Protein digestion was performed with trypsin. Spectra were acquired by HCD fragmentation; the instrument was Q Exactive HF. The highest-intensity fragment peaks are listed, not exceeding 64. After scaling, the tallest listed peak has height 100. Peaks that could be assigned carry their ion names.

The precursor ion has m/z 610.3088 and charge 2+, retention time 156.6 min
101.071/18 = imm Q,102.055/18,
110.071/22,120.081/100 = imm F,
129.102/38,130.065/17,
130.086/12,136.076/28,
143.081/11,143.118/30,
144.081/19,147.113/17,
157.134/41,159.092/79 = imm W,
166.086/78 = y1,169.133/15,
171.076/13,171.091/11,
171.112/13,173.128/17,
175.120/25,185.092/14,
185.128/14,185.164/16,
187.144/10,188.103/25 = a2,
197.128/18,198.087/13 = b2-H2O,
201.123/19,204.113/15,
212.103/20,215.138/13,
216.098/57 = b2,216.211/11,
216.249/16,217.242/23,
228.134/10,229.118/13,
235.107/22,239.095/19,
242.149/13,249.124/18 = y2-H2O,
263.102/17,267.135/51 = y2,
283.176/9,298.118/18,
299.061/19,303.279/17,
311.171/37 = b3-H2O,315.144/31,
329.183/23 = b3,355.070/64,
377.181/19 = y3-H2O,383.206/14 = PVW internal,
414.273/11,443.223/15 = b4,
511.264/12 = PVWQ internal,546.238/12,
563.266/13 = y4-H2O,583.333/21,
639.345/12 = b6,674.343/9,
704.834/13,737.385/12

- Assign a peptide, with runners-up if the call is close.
  * NTLNPVWQTF, probability 99%

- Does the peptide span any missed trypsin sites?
  No, none.